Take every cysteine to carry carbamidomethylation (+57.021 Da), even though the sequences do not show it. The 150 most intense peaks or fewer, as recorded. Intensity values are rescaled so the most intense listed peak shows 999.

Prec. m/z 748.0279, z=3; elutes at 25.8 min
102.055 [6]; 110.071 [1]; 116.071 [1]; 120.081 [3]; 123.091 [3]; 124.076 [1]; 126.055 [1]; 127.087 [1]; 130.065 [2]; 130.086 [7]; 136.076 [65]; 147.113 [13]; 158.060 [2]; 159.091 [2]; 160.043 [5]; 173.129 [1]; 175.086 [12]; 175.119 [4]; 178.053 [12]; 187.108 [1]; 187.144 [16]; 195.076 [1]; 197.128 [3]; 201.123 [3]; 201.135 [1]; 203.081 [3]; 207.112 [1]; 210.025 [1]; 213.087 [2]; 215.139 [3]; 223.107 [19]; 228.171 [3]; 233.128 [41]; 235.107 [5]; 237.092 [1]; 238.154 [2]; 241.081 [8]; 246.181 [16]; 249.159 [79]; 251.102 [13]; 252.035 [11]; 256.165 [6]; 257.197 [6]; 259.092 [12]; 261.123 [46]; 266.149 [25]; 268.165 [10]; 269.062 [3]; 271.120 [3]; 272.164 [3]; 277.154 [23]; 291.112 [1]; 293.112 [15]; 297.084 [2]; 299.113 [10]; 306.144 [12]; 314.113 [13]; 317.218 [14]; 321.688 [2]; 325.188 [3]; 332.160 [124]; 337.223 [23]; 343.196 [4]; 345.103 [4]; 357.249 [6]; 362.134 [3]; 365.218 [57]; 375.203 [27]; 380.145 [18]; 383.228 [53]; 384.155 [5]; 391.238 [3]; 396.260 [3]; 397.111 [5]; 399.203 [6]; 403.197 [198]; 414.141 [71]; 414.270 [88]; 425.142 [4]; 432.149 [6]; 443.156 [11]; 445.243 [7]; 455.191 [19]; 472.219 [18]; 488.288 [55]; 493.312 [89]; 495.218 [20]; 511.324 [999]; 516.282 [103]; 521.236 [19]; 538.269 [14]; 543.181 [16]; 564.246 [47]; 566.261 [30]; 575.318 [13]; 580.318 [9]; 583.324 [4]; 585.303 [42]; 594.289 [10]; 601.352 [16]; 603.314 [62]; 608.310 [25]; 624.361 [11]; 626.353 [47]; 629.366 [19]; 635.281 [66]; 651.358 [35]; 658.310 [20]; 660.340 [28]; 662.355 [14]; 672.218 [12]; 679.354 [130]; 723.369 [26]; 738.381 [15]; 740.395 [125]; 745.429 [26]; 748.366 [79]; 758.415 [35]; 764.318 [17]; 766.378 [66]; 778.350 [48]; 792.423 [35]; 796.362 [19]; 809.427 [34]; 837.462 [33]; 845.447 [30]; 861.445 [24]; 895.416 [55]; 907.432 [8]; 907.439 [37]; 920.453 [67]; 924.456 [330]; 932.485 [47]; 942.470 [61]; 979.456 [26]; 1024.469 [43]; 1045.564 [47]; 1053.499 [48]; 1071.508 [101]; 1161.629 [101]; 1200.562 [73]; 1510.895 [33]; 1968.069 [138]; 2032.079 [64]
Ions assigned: {"147.113": "y1 +K", "246.181": "y2 +V", "317.218": "y3 +A", "414.270": "y4 +P", "511.324": "y5 +P", "256.165": "y5++", "626.353": "y6 +D", "740.395": "y7 +N", "942.470": "y8 +W(+15.99)", "1071.508": "y9 +E", "1200.562": "y10 +E", "277.154": "b2 +IY", "608.310": "b5 +PYA", "679.354": "b6 +A", "792.423": "b7 +I", "130.086": "y1-NH3", "228.171": "y2-H2O", "396.260": "y4-H2O", "723.369": "y7-NH3", "924.456": "y8-H2O", "1053.499": "y9-H2O", "861.445": "b8-H2O", "249.159": "a2", "173.129": "IS-CO internal", "201.123": "IS internal", "207.112": "YA-CO internal", "213.087": "DP internal", "223.107": "SY-CO internal", "233.128": "YP-CO internal", "235.107": "YA internal", "241.081": "EE-H2O internal", "251.102": "SY internal", "259.092": "EE internal", "261.123": "YP internal", "266.149": "PPA internal", "268.165": "PAV internal", "293.112": "YE internal", "306.144": "YAA internal", "332.160": "PYA internal", "343.196": "AAIS internal", "362.134": "SYE-H2O internal", "365.218": "PPAV internal", "380.145": "SYE internal", "403.197": "PYAA internal", "432.149": "W(+15.99)ND internal", "516.282": "PYAAI internal", "603.314": "PYAAIS internal", "102.055": "immonium E", "136.076": "immonium Y", "159.091": "immonium W"}
Candidate: IYPYAAISYEEW(+15.99)NDPPAVK
Probability: 90%
Other candidates: none
Mods: oxidation on W12 | Elemental formula: C106H148N22O32 | Share of listed intensity explained: 60% | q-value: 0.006 | Neutral mass: 2241.062 Da | Order taken from the database: I1-Y2, P3-A5, S8-Y9

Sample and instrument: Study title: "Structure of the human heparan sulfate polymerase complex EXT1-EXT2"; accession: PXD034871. The origin of the sample is Homo sapiens. Conditions of this sample: strain: FreeStyle 293-F; material: purified recombinant protein complex (EXT1-EXT2); genotype: co-expression of N-terminally truncated EXT1 and EXT2 (His-tagged, secreted); extract: in-gel trypsin digest. Enzyme: trypsin. The spectra were recorded on Q Exactive.